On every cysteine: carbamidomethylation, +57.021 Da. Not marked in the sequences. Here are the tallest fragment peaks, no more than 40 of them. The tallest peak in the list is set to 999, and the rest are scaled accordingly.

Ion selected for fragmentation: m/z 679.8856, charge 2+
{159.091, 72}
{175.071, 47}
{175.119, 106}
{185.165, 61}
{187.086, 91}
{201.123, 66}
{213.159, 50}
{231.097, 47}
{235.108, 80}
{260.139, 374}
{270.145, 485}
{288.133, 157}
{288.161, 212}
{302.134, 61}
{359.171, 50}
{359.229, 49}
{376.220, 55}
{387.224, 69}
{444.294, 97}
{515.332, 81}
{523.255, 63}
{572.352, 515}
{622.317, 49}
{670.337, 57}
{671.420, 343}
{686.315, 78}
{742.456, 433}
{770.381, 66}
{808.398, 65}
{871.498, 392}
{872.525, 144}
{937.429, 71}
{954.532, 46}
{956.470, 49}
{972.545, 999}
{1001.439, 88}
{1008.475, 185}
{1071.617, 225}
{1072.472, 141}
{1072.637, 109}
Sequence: SSLVTEAVGAGLVR (firm)
Modified residues: none
Formula: C58H103N17O20
Monoisotopic mass: 1357.7565 Da
Share of listed intensity explained: 66%
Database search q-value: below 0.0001
Protein: Capsular polysaccharide synthesis enzyme Cap5F (capF, Q6MME1)
Location: 217-230
Taxon: Bdellovibrio bacteriovorus
Observed mass: 1357.757 Da
Order not fixed by the main ion series: G11-V13
Annotated peaks:
{159.091, 72} unassigned
{175.071, 47} b2
{175.119, 106} y1
{185.165, 61} LV-CO internal
{187.086, 91} unassigned
{201.123, 66} SL internal
{213.159, 50} LV internal
{231.097, 47} TE internal
{235.108, 80} unassigned
{260.139, 374} unassigned
{270.145, 485} b3-H2O
{288.133, 157} unassigned
{288.161, 212} unassigned
{302.134, 61} TEA internal
{359.171, 50} unassigned
{359.229, 49} a4
{376.220, 55} unassigned
{387.224, 69} b4
{444.294, 97} y4
{515.332, 81} y5
{523.255, 63} unassigned
{572.352, 515} y6
{622.317, 49} unassigned
{670.337, 57} b7-H2O
{671.420, 343} y7
{686.315, 78} unassigned
{742.456, 433} y8
{770.381, 66} unassigned
{808.398, 65} unassigned
{871.498, 392} y9
{872.525, 144} unassigned
{937.429, 71} unassigned
{954.532, 46} y10-H2O
{956.470, 49} unassigned
{972.545, 999} y10
{1001.439, 88} unassigned
{1008.475, 185} unassigned
{1071.617, 225} y11
{1072.472, 141} unassigned
{1072.637, 109} unassigned
Another precursor seems to contribute: TWAEWYM[+15.9949]AASK (2+, m/z 680.30): b2 288.133, b3 359.171, y4 376.220, y5 523.255, y6 686.315, y8 1001.439, y9 1072.472

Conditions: Sample conditions: organism: Bdellovibrio bacteriovorus; material: cells; extract: whole cell extract; method: Q Exactive, HCD, 120 min gradient. Digestion: trypsin. Frag. method: HCD.